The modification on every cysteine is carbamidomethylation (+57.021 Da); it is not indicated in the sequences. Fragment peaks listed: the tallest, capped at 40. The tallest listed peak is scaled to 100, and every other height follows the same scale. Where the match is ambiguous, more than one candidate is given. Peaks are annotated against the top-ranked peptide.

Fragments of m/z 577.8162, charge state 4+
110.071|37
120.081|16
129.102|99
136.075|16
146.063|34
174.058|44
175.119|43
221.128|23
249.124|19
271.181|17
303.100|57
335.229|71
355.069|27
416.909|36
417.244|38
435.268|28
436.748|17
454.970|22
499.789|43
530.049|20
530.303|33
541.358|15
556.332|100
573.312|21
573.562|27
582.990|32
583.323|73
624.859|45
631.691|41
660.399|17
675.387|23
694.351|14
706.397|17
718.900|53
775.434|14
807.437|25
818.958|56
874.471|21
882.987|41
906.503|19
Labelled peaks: 175.12 (y1), 541.36 (y4), 271.18 (y4(2+)), 335.23 (y5(2+)), 435.27 (y7(2+)), 499.79 (y8(2+)), 556.33 (y9(2+)), 624.86 (y10(2+)), 416.91 (y10(3+)), 675.39 (y11(2+)), 718.90 (y12(2+)), 775.43 (y13(2+)), 818.96 (y14(2+)), 882.99 (y15(2+)), 631.69 (y16(3+)), 174.06 (b1), 303.10 (b2), 874.47 (y15-17(2+)), 146.06 (a1), 573.31 (prec-18(4+)), 573.56 (prec-17(4+)), 110.07 (immonium H), 417.24 (y10(3+) M+1)
First choice: [Acetyl]-MELKQSLSTHLEAEKPLRR
ID confidence: very high, 99%
PTMs: acetylation on the N-terminus
Monoisotopic mass: 2307.2369 Da
Explained intensity: 65%
Bonds covered: 15 of 18
From protein: bMERB domain-containing protein 1 (BMERB1, Q96MC5)
Protein positions: 1-19
Precursor neutral mass: 2307.236 Da
Stretches of unproven order: A13-E14, P16-R18

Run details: Derived from Homo sapiens. The proteins had been digested by trypsin. Fragmented using HCD.